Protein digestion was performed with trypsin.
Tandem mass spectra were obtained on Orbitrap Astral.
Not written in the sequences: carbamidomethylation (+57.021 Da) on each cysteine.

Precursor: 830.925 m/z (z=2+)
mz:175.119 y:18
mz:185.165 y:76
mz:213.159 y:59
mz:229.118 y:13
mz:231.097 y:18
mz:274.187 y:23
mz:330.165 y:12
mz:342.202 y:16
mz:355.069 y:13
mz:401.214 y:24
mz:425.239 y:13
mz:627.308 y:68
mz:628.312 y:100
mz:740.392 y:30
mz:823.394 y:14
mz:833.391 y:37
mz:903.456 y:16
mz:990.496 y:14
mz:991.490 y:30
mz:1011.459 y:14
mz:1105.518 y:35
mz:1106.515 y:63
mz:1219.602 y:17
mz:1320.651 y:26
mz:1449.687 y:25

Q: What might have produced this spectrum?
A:
- LVETLDSYIPEPER - 0.99

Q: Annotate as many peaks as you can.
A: y1 175.119, y3 401.214, y5 627.308, y6 740.392, y7 903.456, y8 990.496, y9 1105.518, b2 213.159, b3 342.202, b4-H2O 425.239, a2 185.165, internal VE 229.118, internal ET 231.097, internal VET 330.165

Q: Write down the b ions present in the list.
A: b2 and b3.

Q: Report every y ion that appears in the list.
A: y1, y3, y5, y6, y7, y8 and y9.

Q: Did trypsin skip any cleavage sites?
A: Count: 0.